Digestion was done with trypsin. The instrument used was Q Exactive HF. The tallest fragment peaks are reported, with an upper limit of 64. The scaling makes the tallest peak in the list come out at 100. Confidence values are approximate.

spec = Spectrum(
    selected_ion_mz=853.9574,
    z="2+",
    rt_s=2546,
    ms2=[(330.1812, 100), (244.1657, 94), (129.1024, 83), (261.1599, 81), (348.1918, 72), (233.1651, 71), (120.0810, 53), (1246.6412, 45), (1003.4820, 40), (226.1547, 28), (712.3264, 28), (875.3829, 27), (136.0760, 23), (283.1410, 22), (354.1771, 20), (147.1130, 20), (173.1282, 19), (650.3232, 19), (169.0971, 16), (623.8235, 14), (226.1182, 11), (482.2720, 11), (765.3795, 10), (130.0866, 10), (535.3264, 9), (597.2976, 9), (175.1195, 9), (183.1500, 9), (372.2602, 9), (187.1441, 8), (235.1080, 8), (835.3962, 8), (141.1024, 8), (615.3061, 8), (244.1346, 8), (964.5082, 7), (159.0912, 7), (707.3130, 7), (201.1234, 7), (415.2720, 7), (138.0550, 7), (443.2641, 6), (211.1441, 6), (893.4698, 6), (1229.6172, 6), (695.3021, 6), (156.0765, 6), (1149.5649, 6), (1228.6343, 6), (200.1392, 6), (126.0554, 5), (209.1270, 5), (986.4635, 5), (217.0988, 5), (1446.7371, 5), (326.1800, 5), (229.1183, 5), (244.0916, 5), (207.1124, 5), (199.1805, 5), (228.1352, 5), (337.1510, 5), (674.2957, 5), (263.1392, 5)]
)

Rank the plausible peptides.
LFSLPANAKDDYKPK
Match probability: 99%

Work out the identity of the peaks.
m/z 147.1130: y1
m/z 244.1657: y2
m/z 372.2602: y3
m/z 535.3264: y4
m/z 765.3795: y6
m/z 893.4698: y7
m/z 964.5082: y8
m/z 1246.6412: y11
m/z 623.8235: y11++
m/z 261.1599: b2
m/z 348.1918: b3
m/z 129.1024: y1-H2O
m/z 130.0866: y1-NH3
m/z 226.1547: y2-H2O
m/z 1228.6343: y11-H2O
m/z 1229.6172: y11-NH3
m/z 615.3061: y11-NH3++
m/z 330.1812: b3-H2O
m/z 443.2641: b4-H2O
m/z 233.1651: a2
m/z 141.1024: internal PA-CO
m/z 169.0971: internal PA
m/z 173.1282: internal SL-CO
m/z 183.1500: internal LP-CO
m/z 200.1392: internal AK
m/z 201.1234: internal SL
m/z 207.1124: internal FS-CO
m/z 211.1441: internal LP
m/z 217.0988: internal FS-H2O
m/z 235.1080: internal FS
m/z 283.1410: internal PAN
m/z 354.1771: internal PANA
m/z 482.2720: internal PANAK
m/z 597.2976: internal PANAKD
m/z 120.0810: immonium F
m/z 136.0760: immonium Y

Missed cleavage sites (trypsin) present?
Missed after K9; count 1.

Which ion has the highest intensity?
Assignment for m/z 330.1812: b3-H2O, i.e. the first 3 residues (LFS), charge 1+ after loss of water.

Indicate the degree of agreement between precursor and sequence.
The m/z should be 853.9592 in theory, so the error is -2.2 ppm.